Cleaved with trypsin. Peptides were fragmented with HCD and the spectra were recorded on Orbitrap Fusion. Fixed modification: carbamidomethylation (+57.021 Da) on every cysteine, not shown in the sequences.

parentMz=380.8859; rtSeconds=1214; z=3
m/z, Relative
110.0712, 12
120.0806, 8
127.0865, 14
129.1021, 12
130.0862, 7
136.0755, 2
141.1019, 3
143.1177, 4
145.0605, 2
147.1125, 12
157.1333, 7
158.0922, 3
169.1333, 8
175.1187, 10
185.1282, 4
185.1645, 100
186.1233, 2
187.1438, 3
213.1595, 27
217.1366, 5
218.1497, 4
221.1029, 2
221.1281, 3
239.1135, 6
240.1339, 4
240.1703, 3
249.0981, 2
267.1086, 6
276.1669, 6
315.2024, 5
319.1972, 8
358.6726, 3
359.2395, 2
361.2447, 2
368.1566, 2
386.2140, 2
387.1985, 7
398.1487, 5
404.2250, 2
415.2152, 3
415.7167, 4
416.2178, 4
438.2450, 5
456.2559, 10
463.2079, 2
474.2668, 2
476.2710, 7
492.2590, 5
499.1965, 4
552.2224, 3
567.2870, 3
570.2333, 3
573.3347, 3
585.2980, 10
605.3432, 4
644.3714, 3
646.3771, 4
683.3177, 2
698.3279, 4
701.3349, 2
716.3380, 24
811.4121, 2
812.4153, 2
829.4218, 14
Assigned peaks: 185.1645 a2, 213.1595 b2, 716.3380 y6, 829.4218 y7, 110.0712 imm H, 147.1125 y1, 129.1021 y1-18, 585.2980 y5, 456.2559 y4, 319.1972 y3, 130.0862 y1-17, 239.1135 HT internal, 267.1086 EH internal, 398.1487 MEH internal, 438.2450 y4-18, 698.3279 y6-18, 499.1965 MEHT internal, 218.1497 y2, 415.7167 y7(2+) iso1, 415.2152 y7(2+), 567.2870 y5-18, 358.6726 y6(2+), 221.1029 HT-18 internal, 249.0981 EH-18 internal, 811.4121 y7-18, 368.1566 EHT internal
Putative peptide: VIVLMEHTAK
Est. probability: 0.99
Modifications: none; Elemental formula: C51H89N13O14S; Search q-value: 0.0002